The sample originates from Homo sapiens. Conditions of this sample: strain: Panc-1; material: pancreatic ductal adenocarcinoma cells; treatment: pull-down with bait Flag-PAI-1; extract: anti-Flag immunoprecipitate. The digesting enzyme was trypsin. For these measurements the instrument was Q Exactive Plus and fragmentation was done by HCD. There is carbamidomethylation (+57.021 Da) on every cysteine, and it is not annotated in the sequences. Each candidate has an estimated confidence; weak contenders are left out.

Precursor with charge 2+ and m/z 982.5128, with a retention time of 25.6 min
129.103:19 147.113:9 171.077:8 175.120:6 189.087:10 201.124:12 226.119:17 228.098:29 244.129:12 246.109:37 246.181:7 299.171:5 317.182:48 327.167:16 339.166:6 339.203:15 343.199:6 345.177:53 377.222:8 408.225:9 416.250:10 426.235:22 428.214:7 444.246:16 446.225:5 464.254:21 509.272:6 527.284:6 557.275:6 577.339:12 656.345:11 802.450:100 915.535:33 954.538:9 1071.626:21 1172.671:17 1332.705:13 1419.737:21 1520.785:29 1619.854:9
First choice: TSGVVTSCTGVLPQLSMVK
Estimated confidence: 0.99
Theoretical neutral mass: 1963.0118 Da; Precursor mass error: -0.4 ppm; Matched intensity: 92%; Cleavages seen: 15 of 18; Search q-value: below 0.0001; Precursor neutral mass: 1963.011 Da
Peak assignments: 129.10 is y1-H2O | 147.11 is y1 | 171.08 is b2-H2O | 189.09 is b2 | 201.12 is int(VT) | 226.12 is int(PQ) | 228.10 is b3-H2O | 244.13 is int(SGV) | 246.11 is b3 | 246.18 is y2 | 317.18 is a4 | 327.17 is b4-H2O | 339.20 is int(LPQ) | 343.20 is int(SGVV) | 345.18 is b4 | 377.22 is y3 | 416.25 is a5 | 426.24 is b5-H2O | 444.25 is b5 | 464.25 is y4 | 527.28 is b6-H2O | 557.28 is int(PQLSM) | 577.34 is y5 | 656.35 is int(PQLSMV) | 802.45 is y7 | 915.54 is y8 | 1071.63 is y10 | 1172.67 is y11 | 1332.71 is y12 | 1419.74 is y13 | 1520.79 is y14 | 1619.85 is y15